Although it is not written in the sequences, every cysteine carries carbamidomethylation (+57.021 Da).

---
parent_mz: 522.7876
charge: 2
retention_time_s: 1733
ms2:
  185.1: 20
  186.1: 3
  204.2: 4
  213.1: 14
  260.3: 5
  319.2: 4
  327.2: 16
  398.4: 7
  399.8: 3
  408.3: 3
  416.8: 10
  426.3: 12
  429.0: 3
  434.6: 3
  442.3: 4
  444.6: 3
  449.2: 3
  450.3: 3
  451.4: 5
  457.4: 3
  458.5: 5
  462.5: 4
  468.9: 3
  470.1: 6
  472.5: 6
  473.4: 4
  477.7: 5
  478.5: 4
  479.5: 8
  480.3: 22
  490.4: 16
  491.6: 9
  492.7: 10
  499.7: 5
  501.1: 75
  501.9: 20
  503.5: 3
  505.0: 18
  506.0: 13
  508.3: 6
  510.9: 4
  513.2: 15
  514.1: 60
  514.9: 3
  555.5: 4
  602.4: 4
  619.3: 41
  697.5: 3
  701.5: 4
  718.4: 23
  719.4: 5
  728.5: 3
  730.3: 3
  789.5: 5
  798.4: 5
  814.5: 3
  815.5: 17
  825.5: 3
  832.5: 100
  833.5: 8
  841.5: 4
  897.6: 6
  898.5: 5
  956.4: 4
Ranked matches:
- VINVEK[Carbamyl]DGK (90%)
Precursor error: -0.5 ppm; Intensity explained: 50%; Cleavages seen: 7 of 8; Taxon: Bacillus subtilis; Neutral mass: 1043.561 Da
Identified fragments:
a_2: 185.1
y_2: 204.2
b_2: 213.1
y_3: 319.2
b_3: 327.2
b_4-H2O: 408.3
y_7^2+: 416.8
b_4: 426.3
y_4: 490.4
precursor-H2O^2+: 514.1
b_5: 555.5
y_5: 619.3
y_6: 718.4
y_6 isotope: 719.4
y_7: 832.5
y_7 isotope: 833.5
b_7: 841.5
b_8: 898.5

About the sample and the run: This one is from Bacillus subtilis subsp. subtilis str. 168. Protease for the digest: trypsin. Acquired with CID fragmentation. MS2 resolution: low (0.5 m/z tolerance).